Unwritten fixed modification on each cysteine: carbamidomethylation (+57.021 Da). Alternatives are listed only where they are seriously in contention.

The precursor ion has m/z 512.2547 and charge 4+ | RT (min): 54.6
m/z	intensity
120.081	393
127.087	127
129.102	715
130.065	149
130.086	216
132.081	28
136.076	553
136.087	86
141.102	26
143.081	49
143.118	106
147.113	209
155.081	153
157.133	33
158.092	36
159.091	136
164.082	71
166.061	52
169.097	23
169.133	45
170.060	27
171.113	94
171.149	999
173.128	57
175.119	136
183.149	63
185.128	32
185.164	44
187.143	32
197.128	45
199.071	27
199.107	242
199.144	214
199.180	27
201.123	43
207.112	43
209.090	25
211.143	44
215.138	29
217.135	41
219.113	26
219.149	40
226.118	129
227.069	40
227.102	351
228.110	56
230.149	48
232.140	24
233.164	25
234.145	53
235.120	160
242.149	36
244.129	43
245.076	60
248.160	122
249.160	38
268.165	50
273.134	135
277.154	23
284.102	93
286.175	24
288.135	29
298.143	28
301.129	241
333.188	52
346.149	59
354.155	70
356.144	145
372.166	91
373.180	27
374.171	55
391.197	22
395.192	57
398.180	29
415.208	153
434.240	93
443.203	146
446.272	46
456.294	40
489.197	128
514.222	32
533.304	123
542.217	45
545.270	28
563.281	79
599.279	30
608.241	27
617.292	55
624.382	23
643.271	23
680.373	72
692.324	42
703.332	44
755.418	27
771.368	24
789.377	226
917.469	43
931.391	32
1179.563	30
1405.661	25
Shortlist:
  VVAAYHPEFDKPEEWTK, 99%
Monoisotopic mass: 2044.9894 Da
Mass error: +0.1 ppm
Explained intensity: 52%
Backbone bonds with an ion: 10 of 16
Neutral mass: 2044.990 Da
Stretches of unproven order: A3-H6, P7-E8, F9-D10
Fragment annotation:
mz,ion
120.081,immonium F
129.102,y1-H2O
130.086,y1-NH3
136.076,immonium Y
147.113,y1
159.091,immonium W
171.149,a2
199.144,b2
230.149,y2-H2O
242.149,VAA internal
248.160,y2
356.144,PEE internal
372.166,AYH internal
374.171,PEF internal
391.197,FDK internal
395.192,y6²⁺
398.180,YHP internal
434.240,y3
443.203,AAYH internal
489.197,PEFD internal
545.270,y4-H2O
563.281,y4
617.292,PEFDK internal
643.271,PEEWT internal
692.324,y5
703.332,y11²⁺
771.368,y6-H2O
789.377,y6
917.469,y7
1179.563,y9
1405.661,y11

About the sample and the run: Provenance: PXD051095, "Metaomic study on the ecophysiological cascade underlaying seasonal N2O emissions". The protease used was trypsin. Run on Q Exactive Plus, fragmented with HCD.